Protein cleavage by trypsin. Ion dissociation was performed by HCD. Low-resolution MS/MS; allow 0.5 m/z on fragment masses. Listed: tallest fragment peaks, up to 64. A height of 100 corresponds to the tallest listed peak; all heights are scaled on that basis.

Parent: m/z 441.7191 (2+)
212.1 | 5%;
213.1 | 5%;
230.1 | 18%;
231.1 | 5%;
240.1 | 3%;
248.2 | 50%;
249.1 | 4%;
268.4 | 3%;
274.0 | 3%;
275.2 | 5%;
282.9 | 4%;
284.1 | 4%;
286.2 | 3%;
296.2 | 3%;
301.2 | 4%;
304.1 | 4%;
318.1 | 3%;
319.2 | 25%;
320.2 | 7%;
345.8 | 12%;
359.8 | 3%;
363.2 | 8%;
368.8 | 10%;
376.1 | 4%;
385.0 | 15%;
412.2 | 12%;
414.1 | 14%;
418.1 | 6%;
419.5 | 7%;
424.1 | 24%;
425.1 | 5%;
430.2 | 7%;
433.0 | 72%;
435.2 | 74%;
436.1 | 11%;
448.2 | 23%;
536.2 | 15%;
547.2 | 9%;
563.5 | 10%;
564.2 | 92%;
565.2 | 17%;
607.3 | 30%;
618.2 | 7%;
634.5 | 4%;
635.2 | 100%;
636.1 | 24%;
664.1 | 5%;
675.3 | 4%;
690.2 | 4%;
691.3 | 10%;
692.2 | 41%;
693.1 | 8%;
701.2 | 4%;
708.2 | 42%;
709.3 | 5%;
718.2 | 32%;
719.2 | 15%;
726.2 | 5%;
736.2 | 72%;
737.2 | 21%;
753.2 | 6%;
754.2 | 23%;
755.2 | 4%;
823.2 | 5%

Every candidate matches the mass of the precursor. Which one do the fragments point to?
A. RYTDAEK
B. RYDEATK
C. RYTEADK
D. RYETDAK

Best fit: B
The number of matched b and y ions is 10 for A, 13 for B, 7 for C and 6 for D.

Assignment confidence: 0.99
Fragment matches:
230.1	y2-H2O
248.2	y2
301.2	y3-H2O
319.2	y3
368.8	b6++
418.1	b3-NH3
430.2	y4-H2O
433.0	parent-H2O++
435.2	b3
436.1	b3 isotope
448.2	y4
536.2	a4
547.2	b4-NH3
564.2	b4
565.2	b4 isotope
607.3	a5
618.2	b5-NH3
635.2	b5
636.1	b5 isotope
718.2	b6-H2O
719.2	b6-H2O isotope
726.2	y6
736.2	b6
737.2	b6 isotope